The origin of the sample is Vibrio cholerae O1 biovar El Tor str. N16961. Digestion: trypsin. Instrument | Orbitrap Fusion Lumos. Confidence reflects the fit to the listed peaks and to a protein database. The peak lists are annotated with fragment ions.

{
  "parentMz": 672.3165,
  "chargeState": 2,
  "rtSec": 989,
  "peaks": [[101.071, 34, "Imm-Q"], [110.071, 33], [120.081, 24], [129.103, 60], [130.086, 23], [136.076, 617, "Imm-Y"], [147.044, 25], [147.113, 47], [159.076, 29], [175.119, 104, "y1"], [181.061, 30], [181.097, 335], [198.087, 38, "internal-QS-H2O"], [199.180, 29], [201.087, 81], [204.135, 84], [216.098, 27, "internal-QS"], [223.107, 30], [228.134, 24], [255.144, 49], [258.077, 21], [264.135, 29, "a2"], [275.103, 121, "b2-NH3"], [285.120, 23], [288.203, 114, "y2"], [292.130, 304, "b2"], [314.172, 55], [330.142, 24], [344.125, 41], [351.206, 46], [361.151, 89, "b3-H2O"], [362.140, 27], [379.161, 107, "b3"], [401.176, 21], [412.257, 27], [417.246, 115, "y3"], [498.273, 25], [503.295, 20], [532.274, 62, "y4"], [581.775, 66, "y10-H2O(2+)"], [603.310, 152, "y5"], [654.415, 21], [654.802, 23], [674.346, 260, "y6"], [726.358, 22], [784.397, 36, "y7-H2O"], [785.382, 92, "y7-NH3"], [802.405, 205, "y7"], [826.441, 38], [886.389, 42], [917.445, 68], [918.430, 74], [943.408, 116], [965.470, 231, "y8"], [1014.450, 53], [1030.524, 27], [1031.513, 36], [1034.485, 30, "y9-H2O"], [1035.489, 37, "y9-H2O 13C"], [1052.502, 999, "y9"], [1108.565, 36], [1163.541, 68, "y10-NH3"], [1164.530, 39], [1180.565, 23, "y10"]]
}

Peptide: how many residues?
11 amino acid residues.

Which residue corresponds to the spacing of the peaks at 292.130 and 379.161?
Here the gap is 87.031, a match for serine (S) with its residue mass of 87.032.

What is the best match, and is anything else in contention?
YQSYQAADELR, probability 0.99
Probable second peptide in the scan: AEIINQGDINTR/2 at m/z 672.35, with b2 201.09, b3 314.17, y4 503.30, y8 917.45, y9 1030.52